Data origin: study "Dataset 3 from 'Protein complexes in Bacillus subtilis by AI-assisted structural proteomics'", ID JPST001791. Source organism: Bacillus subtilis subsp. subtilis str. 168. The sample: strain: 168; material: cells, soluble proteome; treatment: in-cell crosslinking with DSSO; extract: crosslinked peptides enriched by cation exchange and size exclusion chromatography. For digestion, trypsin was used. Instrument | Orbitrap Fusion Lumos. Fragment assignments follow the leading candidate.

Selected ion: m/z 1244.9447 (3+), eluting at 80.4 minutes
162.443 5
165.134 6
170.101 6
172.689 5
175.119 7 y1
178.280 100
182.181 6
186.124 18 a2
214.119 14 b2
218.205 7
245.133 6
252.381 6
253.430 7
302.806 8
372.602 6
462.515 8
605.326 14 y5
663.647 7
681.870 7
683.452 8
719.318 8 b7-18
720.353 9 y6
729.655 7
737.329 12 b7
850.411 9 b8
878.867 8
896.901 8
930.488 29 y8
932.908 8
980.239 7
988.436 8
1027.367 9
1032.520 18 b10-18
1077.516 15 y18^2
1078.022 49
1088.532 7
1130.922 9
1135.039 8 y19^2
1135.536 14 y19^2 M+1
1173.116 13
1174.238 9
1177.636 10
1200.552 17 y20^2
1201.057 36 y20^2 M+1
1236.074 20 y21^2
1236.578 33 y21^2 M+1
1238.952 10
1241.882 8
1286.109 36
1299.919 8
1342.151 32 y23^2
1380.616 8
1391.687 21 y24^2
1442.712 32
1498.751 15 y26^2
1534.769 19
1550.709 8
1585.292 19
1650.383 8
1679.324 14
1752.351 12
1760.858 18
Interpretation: NVYGMTALTVIVAMDPNNSWNHQVFPIDTDTIR
P(correct): 90%
Modifications: none; Elemental formula: C165H254N44O51S2; Precursor error: +1.3 ppm; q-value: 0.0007; From protein: Pyridoxine kinase (pdxK, P39610); Location: 31-63